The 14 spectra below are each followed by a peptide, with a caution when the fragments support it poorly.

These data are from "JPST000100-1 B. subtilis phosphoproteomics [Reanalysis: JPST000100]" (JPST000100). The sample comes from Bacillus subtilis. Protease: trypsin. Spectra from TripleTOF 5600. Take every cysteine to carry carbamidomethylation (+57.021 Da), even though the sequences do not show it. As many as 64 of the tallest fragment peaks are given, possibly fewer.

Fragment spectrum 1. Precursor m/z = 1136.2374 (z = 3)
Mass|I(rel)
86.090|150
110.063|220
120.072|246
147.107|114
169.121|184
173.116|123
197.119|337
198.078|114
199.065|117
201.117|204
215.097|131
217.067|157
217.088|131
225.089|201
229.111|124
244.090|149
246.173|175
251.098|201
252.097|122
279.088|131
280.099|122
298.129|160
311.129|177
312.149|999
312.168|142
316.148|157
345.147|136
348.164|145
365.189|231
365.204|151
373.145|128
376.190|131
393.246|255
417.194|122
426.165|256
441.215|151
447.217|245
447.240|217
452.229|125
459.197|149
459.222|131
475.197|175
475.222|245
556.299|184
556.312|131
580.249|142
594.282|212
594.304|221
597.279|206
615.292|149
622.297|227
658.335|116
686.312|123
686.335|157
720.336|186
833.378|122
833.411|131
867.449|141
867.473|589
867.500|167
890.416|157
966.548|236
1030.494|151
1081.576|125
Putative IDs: {"INHSYAFGGTQMTVDTVENFLDVPVDYFVK": "probable"}
Mods: none; Explained intensity: 32%
Ions assigned: y3 = 393.246 | y4 = 556.312 | y7 = 867.473 | y8 = 966.548 | y9 = 1081.576 | b3 = 365.189 | b4 = 452.229 | b5 = 615.292 | b6 = 686.335 | b7 = 833.378 | b7++ = 417.194 | b8 = 890.416 | b3-NH3 = 348.164 | b5-H2O = 597.279 | b10-H2O = 1030.494 | a6 = 658.335 | internal-FLD = 376.190 | internal-DYF = 426.165 | internal-HSYA = 459.197 | internal-PVDY = 475.222

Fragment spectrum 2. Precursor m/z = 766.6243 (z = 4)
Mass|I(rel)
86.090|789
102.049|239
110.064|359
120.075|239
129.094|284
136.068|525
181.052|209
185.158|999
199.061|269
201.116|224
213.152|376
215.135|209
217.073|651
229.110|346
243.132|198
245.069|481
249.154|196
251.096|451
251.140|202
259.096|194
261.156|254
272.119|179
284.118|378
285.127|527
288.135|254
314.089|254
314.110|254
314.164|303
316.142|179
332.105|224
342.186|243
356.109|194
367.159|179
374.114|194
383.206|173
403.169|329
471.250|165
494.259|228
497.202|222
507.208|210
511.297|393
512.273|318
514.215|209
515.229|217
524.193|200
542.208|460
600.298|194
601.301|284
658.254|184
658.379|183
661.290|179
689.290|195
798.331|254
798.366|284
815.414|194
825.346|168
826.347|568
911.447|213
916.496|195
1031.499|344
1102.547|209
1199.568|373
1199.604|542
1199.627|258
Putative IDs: {"VLEAMGVDYIDESEVLTPADEEFHLNK": "possible"}
Ions assigned: y2 = 261.156 | y4 = 511.297 | y5 = 658.379 | y8 = 1031.499 | y10 = 1199.568 | y10++ = 600.298 | b6 = 601.301

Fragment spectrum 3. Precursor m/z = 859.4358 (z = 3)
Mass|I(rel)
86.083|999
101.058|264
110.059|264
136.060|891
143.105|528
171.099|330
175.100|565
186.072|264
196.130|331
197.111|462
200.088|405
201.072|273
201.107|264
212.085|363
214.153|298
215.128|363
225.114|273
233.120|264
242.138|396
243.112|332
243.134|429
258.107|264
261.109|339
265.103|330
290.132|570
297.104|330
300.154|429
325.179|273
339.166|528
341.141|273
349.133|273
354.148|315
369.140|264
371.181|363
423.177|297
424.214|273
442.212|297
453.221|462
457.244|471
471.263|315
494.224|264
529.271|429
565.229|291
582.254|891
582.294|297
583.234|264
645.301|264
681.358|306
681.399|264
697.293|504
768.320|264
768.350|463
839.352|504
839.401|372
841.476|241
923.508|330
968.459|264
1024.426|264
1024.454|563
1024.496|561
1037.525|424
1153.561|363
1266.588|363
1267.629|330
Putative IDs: {"GLEAASAQLEVIQIEGQAADYEDR": "probable"}
Mods: none; Explained intensity: 17%
Ions assigned: y4 = 582.254 | y6 = 768.320 | y7 = 839.352 | y9 = 1024.426 | y18++ = 1024.496 | b3 = 300.154 | b6 = 529.271 | y4-NH3 = 565.229 | b5-H2O = 424.214 | b7-H2O = 582.294

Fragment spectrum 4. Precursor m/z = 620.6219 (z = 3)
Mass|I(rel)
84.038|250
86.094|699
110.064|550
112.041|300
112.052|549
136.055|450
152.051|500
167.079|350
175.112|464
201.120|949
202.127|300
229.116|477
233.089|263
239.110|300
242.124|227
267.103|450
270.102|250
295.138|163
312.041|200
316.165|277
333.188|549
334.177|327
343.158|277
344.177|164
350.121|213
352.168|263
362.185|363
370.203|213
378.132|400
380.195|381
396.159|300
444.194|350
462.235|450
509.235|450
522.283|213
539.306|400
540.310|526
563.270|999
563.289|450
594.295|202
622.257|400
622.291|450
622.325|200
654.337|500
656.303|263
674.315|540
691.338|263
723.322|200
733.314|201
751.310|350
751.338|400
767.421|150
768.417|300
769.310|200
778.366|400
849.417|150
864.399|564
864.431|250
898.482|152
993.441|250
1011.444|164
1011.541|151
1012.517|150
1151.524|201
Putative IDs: {"EMLEHELEASQTEGTR": "probable"}
Mods: none; Explained intensity: 34%
Ions assigned: y3 = 333.188 | y4 = 462.235 | y5 = 563.270 | y6 = 691.338 | y7 = 778.366 | y8 = 849.417 | b6 = 769.310 | b8 = 1011.444 | y3-NH3 = 316.165 | y6-NH3 = 674.315 | b5-H2O = 622.257 | b6-H2O = 751.310 | b7-H2O = 864.399 | b8-H2O = 993.441 | b10-H2O = 1151.524 | internal-LEH-H2O = 362.185 | internal-LEH = 380.195 | internal-LEHE = 509.235 | imm(L/I) = 86.094

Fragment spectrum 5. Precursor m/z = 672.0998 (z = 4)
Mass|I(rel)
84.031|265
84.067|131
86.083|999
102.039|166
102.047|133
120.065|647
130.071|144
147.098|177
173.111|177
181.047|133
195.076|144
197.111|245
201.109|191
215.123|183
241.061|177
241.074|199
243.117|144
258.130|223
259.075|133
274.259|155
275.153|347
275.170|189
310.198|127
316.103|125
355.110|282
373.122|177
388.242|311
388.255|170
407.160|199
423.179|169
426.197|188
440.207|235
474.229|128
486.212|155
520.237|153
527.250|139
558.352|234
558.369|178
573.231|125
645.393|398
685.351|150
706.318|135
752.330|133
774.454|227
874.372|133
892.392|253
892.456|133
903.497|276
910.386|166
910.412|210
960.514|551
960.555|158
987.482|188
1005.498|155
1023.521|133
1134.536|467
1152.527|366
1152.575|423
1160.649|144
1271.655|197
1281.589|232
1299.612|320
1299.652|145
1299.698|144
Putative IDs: {"EENIEHGTIEFIITVGEESGLIGAK": "probable"}
Mods: none; Explained intensity: 20%
Ions assigned: y3 = 275.170 | y4 = 388.255 | y6 = 558.369 | y7 = 645.393 | y10 = 960.514 | b4 = 486.212 | b6 = 752.330 | b8 = 910.386 | b10 = 1152.527 | b8-H2O = 892.392 | b11-H2O = 1281.589

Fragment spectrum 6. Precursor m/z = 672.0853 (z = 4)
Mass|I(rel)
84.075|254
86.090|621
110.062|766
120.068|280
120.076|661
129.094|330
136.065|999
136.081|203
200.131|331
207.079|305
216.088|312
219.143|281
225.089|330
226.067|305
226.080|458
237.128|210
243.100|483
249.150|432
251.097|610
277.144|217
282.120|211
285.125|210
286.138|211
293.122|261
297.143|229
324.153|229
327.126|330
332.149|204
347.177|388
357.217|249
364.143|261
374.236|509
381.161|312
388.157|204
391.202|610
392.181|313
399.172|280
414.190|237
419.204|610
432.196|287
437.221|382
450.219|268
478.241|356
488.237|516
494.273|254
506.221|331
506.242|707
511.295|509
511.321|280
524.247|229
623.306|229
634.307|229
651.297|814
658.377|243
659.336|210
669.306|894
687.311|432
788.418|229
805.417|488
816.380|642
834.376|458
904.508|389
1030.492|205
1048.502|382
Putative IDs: {"EAVHSYFVDYINQNTVFFHNLK": "probable"}
Mods: none; Explained intensity: 30%
Ions assigned: y3 = 374.236 | y4 = 511.295 | y5 = 658.377 | y7 = 904.508 | b4 = 437.221 | b5 = 524.247 | b6 = 687.311 | b7 = 834.376 | y3-NH3 = 357.217 | y4-NH3 = 494.273 | y6-NH3 = 788.418 | b4-H2O = 419.204 | b5-H2O = 506.242 | b6-H2O = 669.306 | b7-H2O = 816.380 | internal-DYI = 392.181 | internal-DYIN = 506.221

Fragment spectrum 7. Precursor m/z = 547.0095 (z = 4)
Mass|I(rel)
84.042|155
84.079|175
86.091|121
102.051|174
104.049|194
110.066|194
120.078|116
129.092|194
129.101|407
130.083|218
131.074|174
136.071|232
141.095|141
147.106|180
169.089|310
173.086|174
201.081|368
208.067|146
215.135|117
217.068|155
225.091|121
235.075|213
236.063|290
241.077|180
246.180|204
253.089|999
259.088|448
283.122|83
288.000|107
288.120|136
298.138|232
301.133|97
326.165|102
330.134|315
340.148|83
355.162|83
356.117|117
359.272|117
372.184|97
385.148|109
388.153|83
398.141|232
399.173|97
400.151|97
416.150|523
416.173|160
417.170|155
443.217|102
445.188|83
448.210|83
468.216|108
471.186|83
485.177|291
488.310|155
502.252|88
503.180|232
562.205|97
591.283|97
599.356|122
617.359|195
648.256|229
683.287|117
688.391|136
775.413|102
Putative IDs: {"DHYSYKPAETSMSAEELVK": "confident"}
Mods: none; Explained intensity: 40%
Ions assigned: y2 = 246.180 | y3 = 359.272 | y4 = 488.310 | y5 = 617.359 | y6 = 688.391 | y7 = 775.413 | y16++++ = 443.217 | b2 = 253.089 | b3 = 416.150 | b4 = 503.180 | y1-H2O = 129.101 | y1-NH3 = 130.083 | b3-H2O = 398.141 | b4-H2O = 485.177 | a3 = 388.153 | internal-SAE = 288.120 | internal-PAE = 298.138 | imm(K-NH3) = 84.079 | imm(M) = 104.049

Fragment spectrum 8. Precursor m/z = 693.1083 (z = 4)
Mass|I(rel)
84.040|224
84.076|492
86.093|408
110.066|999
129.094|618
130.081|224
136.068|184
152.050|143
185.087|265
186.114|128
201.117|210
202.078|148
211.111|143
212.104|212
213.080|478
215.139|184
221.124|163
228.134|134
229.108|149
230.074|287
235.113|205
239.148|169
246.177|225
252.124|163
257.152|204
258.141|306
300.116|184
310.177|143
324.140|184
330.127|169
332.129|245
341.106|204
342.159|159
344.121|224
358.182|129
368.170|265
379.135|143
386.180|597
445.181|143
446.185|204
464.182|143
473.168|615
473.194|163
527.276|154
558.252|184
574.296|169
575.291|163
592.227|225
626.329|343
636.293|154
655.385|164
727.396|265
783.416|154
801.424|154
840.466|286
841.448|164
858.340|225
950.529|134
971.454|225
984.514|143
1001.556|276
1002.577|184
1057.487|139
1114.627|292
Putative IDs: {"TFHPDMEIKVEDNVLTVARPSDQK": "possible"}
Ions assigned: y7 = 801.424 | y9 = 1001.556 | y10 = 1114.627 | b3 = 386.180 | b7 = 858.340 | y2-NH3 = 258.141 | y7-H2O = 783.416 | y9-NH3 = 984.514 | b3-H2O = 368.170 | a3 = 358.182 | imm(L/I) = 86.093

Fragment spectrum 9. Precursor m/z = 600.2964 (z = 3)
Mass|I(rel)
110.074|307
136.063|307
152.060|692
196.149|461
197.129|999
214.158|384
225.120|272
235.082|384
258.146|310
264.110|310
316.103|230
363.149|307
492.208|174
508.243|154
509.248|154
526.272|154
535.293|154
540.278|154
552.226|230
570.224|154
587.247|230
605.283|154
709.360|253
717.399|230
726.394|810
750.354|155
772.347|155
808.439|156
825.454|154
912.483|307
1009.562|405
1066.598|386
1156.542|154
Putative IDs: {"QLESM[Oxidation]QGPSVTVNHQK": "probable"}
Mods: oxidation on M5; Explained intensity: 41%
Ions assigned: y4 = 526.272 | y6 = 726.394 | y7 = 825.454 | y8 = 912.483 | y9 = 1009.562 | y2-NH3 = 258.146 | y4-NH3 = 509.248 | y6-NH3 = 709.360 | y7-NH3 = 808.439 | b2-NH3 = 225.120 | b5-H2O = 587.247 | b11-H2O = 1156.542 | a2 = 214.158 | imm(H) = 110.074

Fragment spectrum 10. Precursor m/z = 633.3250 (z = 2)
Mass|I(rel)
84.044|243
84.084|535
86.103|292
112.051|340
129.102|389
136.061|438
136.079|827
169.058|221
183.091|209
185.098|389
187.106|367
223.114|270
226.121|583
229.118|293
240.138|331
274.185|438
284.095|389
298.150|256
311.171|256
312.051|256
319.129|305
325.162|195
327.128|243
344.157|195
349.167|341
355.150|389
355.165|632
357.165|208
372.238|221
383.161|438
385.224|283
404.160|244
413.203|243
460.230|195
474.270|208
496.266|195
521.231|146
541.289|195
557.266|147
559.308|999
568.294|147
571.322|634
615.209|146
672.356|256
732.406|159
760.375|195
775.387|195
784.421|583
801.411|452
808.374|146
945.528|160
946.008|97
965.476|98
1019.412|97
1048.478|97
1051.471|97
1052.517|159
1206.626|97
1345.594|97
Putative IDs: {"[Gln->pyro-Glu]-QGDVVPQPLDSK": "probable"}
Mods: cyclisation to pyroglutamate on the N-terminus; Explained intensity: 20%
Ions assigned: y3 = 349.167 | y5 = 559.308 | y7 = 784.421 | b2 = 169.058 | b4 = 383.161 | y1-H2O = 129.102 | y5-H2O = 541.289 | a1 = 84.044

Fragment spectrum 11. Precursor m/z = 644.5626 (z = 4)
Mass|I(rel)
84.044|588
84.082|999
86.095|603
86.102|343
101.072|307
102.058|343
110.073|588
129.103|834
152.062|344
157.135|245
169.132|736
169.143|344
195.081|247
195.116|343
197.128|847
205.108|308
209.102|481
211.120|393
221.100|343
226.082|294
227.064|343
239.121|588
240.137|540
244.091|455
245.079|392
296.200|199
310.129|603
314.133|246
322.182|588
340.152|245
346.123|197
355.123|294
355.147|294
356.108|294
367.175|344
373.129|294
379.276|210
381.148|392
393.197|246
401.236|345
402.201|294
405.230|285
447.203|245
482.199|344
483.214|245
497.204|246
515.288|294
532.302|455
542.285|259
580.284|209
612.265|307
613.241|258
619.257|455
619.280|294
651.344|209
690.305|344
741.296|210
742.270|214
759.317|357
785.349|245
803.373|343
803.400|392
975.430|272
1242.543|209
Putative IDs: {"IAHTHQDLQDEEKEQDEKPVVS": "possible"}
Ions assigned: y4 = 401.236 | b3 = 322.182 | b7 = 803.373 | b7++ = 402.201 | b10++ = 580.284 | b4-H2O = 405.230 | b5-H2O = 542.285 | b7-H2O = 785.349 | a2 = 157.135 | imm(E-H2O) = 84.044 | imm(L/I) = 86.095 | imm(Q) = 101.072 | imm(H) = 110.073

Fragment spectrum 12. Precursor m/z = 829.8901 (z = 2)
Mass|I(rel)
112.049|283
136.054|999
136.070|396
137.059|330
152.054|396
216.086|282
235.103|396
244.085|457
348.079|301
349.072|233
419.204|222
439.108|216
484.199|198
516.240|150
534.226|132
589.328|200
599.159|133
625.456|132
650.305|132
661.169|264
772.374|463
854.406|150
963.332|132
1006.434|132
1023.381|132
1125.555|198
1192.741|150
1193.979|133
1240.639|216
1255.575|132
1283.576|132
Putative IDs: {"DFRDFDRGENYPK": "probable"}
Mods: none; Explained intensity: 12%
Ions assigned: y5 = 650.305 | y12++ = 772.374 | b3 = 419.204 | b4 = 534.226

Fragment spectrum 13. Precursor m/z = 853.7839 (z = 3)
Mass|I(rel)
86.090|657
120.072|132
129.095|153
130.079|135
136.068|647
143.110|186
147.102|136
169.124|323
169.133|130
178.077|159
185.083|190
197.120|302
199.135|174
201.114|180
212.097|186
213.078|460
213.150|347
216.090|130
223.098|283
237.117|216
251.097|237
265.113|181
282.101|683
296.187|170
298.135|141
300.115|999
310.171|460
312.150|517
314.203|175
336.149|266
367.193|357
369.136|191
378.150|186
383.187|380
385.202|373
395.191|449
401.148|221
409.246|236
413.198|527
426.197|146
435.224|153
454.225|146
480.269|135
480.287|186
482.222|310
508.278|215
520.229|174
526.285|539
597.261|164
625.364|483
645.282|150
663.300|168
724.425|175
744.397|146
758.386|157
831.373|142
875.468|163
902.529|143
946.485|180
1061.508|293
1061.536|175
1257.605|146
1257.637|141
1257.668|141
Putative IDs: {"YSPDSIIVVLTNPVDAMTYAVYK": "probable"}
Mods: none; Explained intensity: 14%
Ions assigned: y2 = 310.171 | y3 = 409.246 | y4 = 480.287 | y6 = 744.397 | y8 = 946.485 | y9 = 1061.508 | y11 = 1257.605 | b6 = 663.300 | b8 = 875.468 | b6-H2O = 645.282 | b7-H2O = 758.386

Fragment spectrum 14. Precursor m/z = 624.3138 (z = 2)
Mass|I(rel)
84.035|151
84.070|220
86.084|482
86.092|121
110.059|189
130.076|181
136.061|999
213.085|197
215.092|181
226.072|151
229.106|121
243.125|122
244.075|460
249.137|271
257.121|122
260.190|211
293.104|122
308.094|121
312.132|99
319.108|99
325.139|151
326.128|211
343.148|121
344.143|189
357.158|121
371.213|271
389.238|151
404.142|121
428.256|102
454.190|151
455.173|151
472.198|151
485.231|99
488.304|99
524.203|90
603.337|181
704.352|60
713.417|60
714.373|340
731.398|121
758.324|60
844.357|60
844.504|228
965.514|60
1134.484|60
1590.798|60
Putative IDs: {"[Gln->pyro-Glu]-QEYLQDVELK": "probable"}
Mods: cyclisation to pyroglutamate on the N-terminus; Explained intensity: 15%
Ions assigned: y3 = 389.238 | y4 = 488.304 | y5 = 603.337 | y6 = 731.398 | b3 = 404.142 | y6-NH3 = 714.373 | a2 = 213.085